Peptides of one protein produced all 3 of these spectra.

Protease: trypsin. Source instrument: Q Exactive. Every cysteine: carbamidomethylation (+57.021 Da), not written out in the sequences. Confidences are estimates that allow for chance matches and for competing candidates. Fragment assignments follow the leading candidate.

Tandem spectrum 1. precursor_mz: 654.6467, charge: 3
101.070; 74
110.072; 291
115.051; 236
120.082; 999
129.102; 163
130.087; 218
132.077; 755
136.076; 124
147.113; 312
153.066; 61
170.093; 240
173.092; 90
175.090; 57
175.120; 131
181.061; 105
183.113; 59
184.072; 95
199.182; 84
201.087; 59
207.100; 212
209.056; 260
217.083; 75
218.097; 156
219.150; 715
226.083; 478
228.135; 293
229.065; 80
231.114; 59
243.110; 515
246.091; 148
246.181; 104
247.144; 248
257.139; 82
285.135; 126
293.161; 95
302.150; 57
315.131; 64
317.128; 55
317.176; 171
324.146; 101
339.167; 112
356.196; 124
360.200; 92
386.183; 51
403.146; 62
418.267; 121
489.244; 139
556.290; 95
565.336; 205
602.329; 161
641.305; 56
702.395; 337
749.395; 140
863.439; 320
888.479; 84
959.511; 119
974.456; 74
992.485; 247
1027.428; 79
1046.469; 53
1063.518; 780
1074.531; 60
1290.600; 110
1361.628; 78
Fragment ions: 147.11 (y1); 246.18 (y2); 418.27 (y4); 565.34 (y5); 702.40 (y6); 888.48 (y7); 959.51 (y8); 1074.53 (y9); 1290.60 (y11); 243.11 (b2); 356.20 (b3); 129.10 (y1-H2O); 130.09 (y1-NH3); 226.08 (b2-NH3); 339.17 (b3-NH3); 317.13 (internal-NMA); 386.18 (internal-HFT); 403.15 (internal-ADTD); 101.07 (immonium Q); 110.07 (immonium H); 120.08 (immonium F)
Match: NQLNMADTDAWHFTAVK [99%]
Probable co-eluting peptide: FVAENFLENAR, charge 2, m/z 655.33; its peaks: 175.12 (y1); 247.14 (b2); 360.20 (y3); 489.24 (y4); 602.33 (y5); 749.40 (y6); 863.44 (y7); 992.49 (y8); 1063.52 (y9)

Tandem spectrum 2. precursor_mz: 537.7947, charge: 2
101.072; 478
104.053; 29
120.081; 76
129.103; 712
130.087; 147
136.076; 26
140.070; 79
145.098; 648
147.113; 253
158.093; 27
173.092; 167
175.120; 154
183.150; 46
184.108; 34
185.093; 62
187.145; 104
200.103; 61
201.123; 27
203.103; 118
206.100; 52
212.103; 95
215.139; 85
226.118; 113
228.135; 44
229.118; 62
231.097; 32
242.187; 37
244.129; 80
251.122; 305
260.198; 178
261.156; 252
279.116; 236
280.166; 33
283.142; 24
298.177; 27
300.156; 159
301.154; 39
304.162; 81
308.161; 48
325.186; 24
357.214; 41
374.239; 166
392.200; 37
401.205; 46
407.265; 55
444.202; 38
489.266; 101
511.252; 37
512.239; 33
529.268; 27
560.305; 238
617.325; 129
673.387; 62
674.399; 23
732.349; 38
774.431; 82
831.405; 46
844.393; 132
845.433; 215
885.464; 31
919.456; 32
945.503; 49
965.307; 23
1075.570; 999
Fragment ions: 147.11 (y1); 261.16 (y2); 374.24 (y3); 489.27 (y4); 560.31 (y5); 673.39 (y6); 774.43 (y7); 173.09 (b2); 301.15 (b3); 129.10 (y1-H2O); 130.09 (y1-NH3); 244.13 (y2-NH3); 357.21 (y3-NH3); 885.46 (y8-NH3); 283.14 (b3-H2O); 145.10 (a2); 300.16 (internal-IAD); 401.21 (internal-TIAD); 101.07 (immonium Q)
Match: TAQTIADLNK [99%]

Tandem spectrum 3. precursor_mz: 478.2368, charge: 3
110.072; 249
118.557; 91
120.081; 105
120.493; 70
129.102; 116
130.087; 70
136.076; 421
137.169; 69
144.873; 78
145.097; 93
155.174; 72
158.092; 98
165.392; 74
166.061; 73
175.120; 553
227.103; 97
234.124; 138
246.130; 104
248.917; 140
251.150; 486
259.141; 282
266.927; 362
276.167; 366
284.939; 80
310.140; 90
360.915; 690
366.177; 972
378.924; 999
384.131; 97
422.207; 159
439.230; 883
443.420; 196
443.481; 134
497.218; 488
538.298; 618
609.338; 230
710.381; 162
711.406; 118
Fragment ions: 175.12 (y1); 276.17 (y2); 439.23 (y3); 538.30 (y4); 609.34 (y5); 710.38 (y6); 251.15 (b2); 366.18 (b3); 497.22 (b4); 158.09 (y1-NH3); 259.14 (y2-NH3); 422.21 (y3-NH3); 227.10 (internal-PE); 384.13 (internal-HDM); 110.07 (immonium H); 136.08 (immonium Y)
Match: LHDMPETAVYTR [99%]

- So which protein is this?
  ABC3 transporter permease C-terminal domain-containing protein (HMPREF9195_02080, A0AA87NKJ6, Treponema medium).

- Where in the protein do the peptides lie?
  LHDMPETAVYTR (103-114), NQLNMADTDAWHFTAVK (310-326), TAQTIADLNK (333-342).

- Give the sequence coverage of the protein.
  Residues covered: 39; residues in the protein: 510; coverage: 8%.